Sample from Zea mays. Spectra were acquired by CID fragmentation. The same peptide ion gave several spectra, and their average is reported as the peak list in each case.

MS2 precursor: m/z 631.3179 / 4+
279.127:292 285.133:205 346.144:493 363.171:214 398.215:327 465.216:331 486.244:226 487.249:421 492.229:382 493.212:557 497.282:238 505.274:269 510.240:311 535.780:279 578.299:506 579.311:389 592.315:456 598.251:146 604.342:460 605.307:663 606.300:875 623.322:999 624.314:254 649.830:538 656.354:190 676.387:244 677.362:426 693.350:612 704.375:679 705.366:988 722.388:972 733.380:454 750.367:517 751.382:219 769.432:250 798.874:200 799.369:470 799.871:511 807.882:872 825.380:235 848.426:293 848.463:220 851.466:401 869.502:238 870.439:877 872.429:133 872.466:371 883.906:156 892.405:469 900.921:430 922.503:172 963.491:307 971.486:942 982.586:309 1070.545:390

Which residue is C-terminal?
The residue is lysine (K).

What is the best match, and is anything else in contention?
- QPHFIVWDNSDLVTHEVMGGLK (confident, 99%)

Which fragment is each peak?
285.133 internal HF, 346.144 b3-NH3, 363.171 b3, 398.215 internal HFI, 486.244 y9++, 492.229 b4-H2O, 493.212 b4-NH3, 497.282 internal HFIV, 505.274 y5, 510.240 b4, 535.780 y10++, 592.315 y11++, 604.342 y6, 605.307 b5-H2O, 606.300 b5-NH3, 623.322 b5, 649.830 y12++, 693.350 y13++, 704.375 b6-H2O, 705.366 b6-NH3, 722.388 b6, 733.380 y7, 750.367 y14++, 798.874 y15-H2O++, 799.369 y15-NH3++, 799.871 y15-NH3++ iso1, 807.882 y15++, 870.439 y8, 892.405 y16-NH3++, 900.921 y16++, 971.486 y9, 1070.545 y10

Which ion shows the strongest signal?
m/z 623.322 = b5; the first 5 residues (QPHFI), charge 1+.

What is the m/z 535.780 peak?
The m/z 535.780 peak is y10++, meaning the last 10 residues (VTHEVMGGLK), charge 2+.

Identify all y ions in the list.
y5, y6, y7, y8, y9, y10, y11, y12, y13, y14, y15 and y16.